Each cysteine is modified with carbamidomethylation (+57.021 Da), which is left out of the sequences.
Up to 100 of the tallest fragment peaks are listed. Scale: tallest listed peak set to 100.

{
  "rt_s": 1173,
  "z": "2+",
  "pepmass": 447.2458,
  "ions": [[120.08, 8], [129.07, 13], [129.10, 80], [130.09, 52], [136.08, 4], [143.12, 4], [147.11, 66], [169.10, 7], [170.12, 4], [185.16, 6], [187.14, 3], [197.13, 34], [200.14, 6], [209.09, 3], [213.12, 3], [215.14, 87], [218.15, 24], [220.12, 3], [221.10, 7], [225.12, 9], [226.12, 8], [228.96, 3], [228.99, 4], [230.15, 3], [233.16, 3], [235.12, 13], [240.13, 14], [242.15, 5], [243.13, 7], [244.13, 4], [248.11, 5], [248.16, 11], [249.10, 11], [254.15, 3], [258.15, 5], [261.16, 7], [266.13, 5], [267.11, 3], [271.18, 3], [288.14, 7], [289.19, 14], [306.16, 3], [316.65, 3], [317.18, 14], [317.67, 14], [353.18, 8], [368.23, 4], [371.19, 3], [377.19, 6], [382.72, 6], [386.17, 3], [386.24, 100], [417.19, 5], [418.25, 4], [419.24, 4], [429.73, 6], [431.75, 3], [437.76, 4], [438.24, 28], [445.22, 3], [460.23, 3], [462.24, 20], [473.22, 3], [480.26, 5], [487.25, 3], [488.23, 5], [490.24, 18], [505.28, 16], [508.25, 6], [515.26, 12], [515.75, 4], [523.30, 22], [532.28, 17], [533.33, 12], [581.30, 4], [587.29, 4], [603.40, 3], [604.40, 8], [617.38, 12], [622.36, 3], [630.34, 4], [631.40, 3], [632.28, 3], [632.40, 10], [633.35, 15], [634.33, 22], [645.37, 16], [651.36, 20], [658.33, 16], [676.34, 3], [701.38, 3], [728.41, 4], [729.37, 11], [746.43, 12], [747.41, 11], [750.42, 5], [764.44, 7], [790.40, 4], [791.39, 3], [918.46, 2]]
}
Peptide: EIQHPAAK 0.99
Mods: none; Elemental formula: C39H64N12O12; Theoretical neutral mass: 892.4767 Da; Precursor error: +0.4 ppm; Cleavages seen: 7 of 7
Labelled peaks: 129.10 is y1-H2O | 130.09 is y1-NH3 | 147.11 is y1 | 169.10 is internal PA | 200.14 is y2-H2O | 215.14 is a2 | 218.15 is y2 | 225.12 is b2-H2O | 235.12 is internal HP | 240.13 is internal PAA | 242.15 is internal IQ | 243.13 is b2 | 266.13 is internal QH | 271.18 is y3-H2O | 289.19 is y3 | 306.16 is internal HPA | 317.67 is y6-NH3++ | 353.18 is b3-H2O | 368.23 is y4-H2O | 371.19 is b3 | 377.19 is internal HPAA | 382.72 is y7++ | 386.24 is y4 | 438.24 is prec-H2O++ | 480.26 is a4 | 490.24 is b4-H2O | 508.25 is b4 | 523.30 is y5 | 587.29 is b5-H2O | 634.33 is y6-NH3 | 651.36 is y6 | 658.33 is b6-H2O | 676.34 is b6 | 747.41 is y7-NH3 | 764.44 is y7

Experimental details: Sample details: organism: Metallosphaera javensis and Candidatus Micrarchaeota ARM-1; material: whole cells; treatment: co-culture with symbiont ARM-1. Enzymatic digestion was performed using trypsin. The instrument was Orbitrap Exploris 480, and the fragmentation method was HCD.